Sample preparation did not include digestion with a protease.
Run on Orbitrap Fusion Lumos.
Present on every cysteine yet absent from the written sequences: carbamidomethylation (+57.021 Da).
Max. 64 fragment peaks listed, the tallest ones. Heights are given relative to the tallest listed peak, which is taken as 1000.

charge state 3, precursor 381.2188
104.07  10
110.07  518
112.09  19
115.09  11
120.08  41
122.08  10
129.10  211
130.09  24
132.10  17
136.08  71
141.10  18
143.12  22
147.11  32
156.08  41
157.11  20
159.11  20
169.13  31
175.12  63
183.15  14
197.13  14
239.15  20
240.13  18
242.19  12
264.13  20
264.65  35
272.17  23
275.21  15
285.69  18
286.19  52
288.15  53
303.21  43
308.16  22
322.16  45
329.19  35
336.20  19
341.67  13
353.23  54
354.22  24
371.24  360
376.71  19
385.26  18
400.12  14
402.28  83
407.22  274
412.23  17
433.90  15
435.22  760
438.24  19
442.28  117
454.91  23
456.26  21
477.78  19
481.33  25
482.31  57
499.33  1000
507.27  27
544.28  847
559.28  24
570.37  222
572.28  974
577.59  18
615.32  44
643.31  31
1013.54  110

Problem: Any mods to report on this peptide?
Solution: No reportable modification.

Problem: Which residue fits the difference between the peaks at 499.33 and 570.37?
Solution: Here the gap is 71.04, a match for alanine (A) with its residue mass of 71.04.

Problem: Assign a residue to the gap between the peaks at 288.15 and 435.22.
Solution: They sit 147.07 apart, and that matches phenylalanine (F) (residue mass 147.07).

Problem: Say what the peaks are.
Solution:
m/z 110.07: immonium H
m/z 112.09: immonium R-17
m/z 120.08: immonium F
m/z 129.10: y1-18
m/z 130.09: y1-17
m/z 147.11: y1
m/z 169.13: int(PV-28)
m/z 197.13: int(PV)
m/z 285.69: y5^2+
m/z 286.19: y2-17
m/z 288.15: b2
m/z 303.21: y2
m/z 322.16: b5^2+
m/z 353.23: int(PVR)
m/z 354.22: y6^2+
m/z 385.26: y3-17
m/z 402.28: y3
m/z 407.22: a3
m/z 435.22: b3
m/z 481.33: y4-18
m/z 482.31: y4-17
m/z 499.33: y4
m/z 544.28: a4
m/z 570.37: y5
m/z 572.28: b4
m/z 615.32: a5
m/z 643.31: b5

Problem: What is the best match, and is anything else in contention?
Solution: RMFHAPVRK (prob. 99%)

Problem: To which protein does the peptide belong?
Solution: Activity-dependent neuroprotector homeobox protein 2 (ADNP2, Q6IQ32), residues 125 to 133.